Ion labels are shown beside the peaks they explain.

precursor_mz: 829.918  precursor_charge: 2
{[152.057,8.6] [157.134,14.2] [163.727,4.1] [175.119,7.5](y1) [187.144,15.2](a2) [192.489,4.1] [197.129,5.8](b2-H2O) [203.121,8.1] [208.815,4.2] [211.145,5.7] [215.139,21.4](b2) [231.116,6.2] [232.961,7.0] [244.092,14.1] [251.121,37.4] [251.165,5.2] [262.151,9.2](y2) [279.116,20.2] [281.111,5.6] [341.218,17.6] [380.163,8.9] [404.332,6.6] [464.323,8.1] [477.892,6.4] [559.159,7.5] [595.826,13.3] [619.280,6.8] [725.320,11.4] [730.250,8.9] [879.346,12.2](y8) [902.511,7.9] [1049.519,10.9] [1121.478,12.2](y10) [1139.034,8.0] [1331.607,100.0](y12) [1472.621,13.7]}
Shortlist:
#1 TLLPLELQDDGSDSR | 0.90
Modifications: none; Bonds covered: 6 of 14; Organism: Mus musculus

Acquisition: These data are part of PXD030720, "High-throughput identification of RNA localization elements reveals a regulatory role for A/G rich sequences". Organism of origin: Mus musculus. The sample: material: RNA pull-down eluate from differentiated neuronal cell lysate; extract: desthiobiotinylated RNA affinity purification. Protease: trypsin. What were the spectra measured on? Q Exactive HF. The software merged each recognised isotope cluster into one peak at charge 1.